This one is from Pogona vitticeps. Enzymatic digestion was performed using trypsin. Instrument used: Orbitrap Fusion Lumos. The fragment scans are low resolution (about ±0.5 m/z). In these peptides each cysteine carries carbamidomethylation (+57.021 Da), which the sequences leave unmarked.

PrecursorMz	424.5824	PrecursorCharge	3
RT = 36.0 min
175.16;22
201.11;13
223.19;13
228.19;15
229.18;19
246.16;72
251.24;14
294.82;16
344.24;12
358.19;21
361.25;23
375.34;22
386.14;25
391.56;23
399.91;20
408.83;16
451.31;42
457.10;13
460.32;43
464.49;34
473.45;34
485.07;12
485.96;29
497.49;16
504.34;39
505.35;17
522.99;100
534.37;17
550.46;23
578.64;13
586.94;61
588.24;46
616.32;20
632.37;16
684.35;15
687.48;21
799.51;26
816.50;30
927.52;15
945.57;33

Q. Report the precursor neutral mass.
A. The neutral mass is 1270.725 Da, from (m/z − 1.00728) × 3.

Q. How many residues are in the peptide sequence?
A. 11 amino acid residues.

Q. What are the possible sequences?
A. VKVEEVKVDAR
Confidence: confident
Other candidates: nothing close

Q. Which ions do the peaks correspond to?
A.
ion	m/z
y(1)	175.16
y(2)	246.16
y(3)	361.25
y(4)	460.32
y(5)^2	294.82
y(6)	687.48
y(7)	816.50
y(7)^2	408.83
y(8)	945.57
y(8)^2	473.45
y(9)^2	522.99
y(10)^2	586.94
b(2)	228.19
b(6)	684.35
y(7)-NH3	799.51
y(7)-H2O^2	399.91
y(8)-H2O	927.52
y(8)-H2O^2	464.49
y(6)^2 or y(3)-NH3	344.24

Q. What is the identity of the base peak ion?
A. m/z 522.99 is assigned as y(9)^2, that is, the last 9 residues (VEEVKVDAR), charge 2+.

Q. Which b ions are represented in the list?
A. b2 and b6.

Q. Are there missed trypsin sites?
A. Missed cleavages: 2; C-terminal to K2 and K7.

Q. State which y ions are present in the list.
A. y1, y2, y3, y4, y5, y6, y7, y8, y9 and y10.